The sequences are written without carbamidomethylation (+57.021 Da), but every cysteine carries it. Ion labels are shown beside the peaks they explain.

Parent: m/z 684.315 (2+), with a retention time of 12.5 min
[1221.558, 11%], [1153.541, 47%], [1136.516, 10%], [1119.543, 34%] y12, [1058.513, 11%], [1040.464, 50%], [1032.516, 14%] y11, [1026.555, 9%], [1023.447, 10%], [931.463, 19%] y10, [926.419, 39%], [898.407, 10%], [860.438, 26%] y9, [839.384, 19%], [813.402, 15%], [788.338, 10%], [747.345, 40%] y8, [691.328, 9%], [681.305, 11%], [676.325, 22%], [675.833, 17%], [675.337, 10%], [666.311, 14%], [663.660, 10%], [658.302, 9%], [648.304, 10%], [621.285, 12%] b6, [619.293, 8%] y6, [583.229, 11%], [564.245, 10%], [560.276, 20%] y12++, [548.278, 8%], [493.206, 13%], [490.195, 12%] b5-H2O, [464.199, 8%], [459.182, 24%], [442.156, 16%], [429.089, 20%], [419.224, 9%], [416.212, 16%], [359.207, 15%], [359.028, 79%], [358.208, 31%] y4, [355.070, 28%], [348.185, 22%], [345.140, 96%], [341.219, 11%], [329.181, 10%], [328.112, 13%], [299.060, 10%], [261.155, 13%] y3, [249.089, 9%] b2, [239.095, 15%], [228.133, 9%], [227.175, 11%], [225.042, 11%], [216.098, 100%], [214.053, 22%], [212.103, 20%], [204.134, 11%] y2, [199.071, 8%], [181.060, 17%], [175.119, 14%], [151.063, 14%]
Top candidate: TM(+15.99)STALGATCPGGK
Est. probability: 90%
Other contenders: none
Molecular formula: C54H94N16O21S2 | Share of listed intensity explained: 20% | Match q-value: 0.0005 | Stretches of unproven order: T1-M2, G7-A8, T9-C10, G13-K14

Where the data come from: Sampled organism(s): Nicotiana benthamiana. Recorded for this sample: material: leaf; treatment: biotin labelling; extract: streptavidin enrichment of biotinylated proteins. The sample was digested using trypsin. Fragment spectra were generated by HCD and measured on Q Exactive.